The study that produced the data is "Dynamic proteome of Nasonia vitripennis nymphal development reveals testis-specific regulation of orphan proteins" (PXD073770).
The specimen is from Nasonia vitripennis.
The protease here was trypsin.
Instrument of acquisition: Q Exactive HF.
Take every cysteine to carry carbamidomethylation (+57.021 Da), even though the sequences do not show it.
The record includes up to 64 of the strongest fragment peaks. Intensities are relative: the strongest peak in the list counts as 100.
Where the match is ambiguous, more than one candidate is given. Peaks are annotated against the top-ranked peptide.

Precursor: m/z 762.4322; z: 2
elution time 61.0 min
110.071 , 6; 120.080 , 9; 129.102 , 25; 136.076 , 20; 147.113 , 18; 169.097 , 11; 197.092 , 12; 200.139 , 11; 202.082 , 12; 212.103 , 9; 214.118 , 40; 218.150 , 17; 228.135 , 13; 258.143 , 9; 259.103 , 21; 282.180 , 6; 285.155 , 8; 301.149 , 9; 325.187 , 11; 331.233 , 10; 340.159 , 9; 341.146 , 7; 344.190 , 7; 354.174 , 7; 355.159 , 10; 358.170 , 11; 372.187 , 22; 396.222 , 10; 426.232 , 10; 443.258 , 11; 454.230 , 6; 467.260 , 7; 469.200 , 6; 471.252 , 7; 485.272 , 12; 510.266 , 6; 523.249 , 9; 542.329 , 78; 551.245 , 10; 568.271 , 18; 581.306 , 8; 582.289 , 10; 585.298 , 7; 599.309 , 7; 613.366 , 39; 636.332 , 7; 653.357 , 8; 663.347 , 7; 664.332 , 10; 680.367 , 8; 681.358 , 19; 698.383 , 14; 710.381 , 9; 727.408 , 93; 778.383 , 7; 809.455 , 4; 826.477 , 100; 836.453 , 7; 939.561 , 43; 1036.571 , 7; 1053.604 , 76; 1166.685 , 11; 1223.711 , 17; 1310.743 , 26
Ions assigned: 147.113 y1; 218.150 y2; 331.233 y3; 542.329 y5; 613.366 y6; 727.408 y7; 826.477 y8; 939.561 y9; 1053.604 y10; 1166.685 y11; 1223.711 y12; 1310.743 y13; 214.118 b2; 301.149 b3; 358.170 b4; 471.252 b5; 585.298 b6; 698.383 b7; 129.102 y1-H2O; 200.139 y2-H2O; 710.381 y7-NH3; 809.455 y8-NH3; 1036.571 y10-NH3; 197.092 b2-NH3; 340.159 b4-H2O; 341.146 b4-NH3; 454.230 b5-NH3; 568.271 b6-NH3; 680.367 b7-H2O; 681.358 b7-NH3; 443.258 a5; 169.097 internal AP; 202.082 internal NS; 212.103 internal PN; 228.135 internal LN; 258.143 internal SGL; 259.103 internal NSG; 285.155 internal GLN; 325.187 internal PNL; 372.187 internal NSGL; 396.222 internal APNL
Top hit: VNSGLNLVNAPNLAK - confident
Mods: none
Molecular formula: C66H114N20O21
Calculated mass: 1522.8467 Da
Mass error: +2.0 ppm
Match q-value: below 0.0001
Organism: Nasonia vitripennis